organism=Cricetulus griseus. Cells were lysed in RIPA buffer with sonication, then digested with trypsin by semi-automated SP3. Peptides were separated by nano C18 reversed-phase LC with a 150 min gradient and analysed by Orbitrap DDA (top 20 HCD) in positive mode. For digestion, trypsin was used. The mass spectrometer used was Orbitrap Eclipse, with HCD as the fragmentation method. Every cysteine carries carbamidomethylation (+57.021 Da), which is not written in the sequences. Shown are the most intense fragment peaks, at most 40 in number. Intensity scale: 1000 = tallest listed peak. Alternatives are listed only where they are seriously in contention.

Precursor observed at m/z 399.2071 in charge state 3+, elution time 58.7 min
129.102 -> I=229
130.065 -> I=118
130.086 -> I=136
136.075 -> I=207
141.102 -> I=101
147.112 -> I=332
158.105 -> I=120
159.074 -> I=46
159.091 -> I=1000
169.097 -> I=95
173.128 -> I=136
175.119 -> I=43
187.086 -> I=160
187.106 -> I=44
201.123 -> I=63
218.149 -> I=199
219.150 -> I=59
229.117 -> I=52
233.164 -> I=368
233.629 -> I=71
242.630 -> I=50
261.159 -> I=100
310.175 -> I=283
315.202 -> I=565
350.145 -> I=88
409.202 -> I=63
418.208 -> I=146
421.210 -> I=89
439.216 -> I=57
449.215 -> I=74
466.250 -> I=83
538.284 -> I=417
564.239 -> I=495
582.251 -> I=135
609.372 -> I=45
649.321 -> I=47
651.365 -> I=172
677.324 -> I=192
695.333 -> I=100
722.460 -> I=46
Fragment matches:
| m/z | ion |
|---|---|
| 147.112 | y1 +K |
| 218.149 | y2 +A |
| 315.202 | y3 +P |
| 158.105 | y3++ |
| 582.251 | b5 |
| 695.333 | b6 +L |
| 129.102 | y1-H2O |
| 130.086 | y1-NH3 |
| 201.123 | y2-NH3 |
| 242.630 | y4-NH3++ |
| 350.145 | b3-H2O |
| 449.215 | b4-H2O |
| 564.239 | b5-H2O |
| 677.324 | b6-H2O |
| 141.102 | internal PA-CO |
| 169.097 | internal PA |
| 229.117 | internal DL |
| 159.091 | imm W |
| 219.150 | y2 M+1 |
Possible peptides: {"ETHVDLWPAK": 0.99}
Calculated monoisotopic mass: 1194.6033 Da
Precursor error: -3.2 ppm
Explained intensity: 60%
Backbone bonds with an ion: 5 of 9
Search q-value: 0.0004
Residues the ladder does not order: E1-D5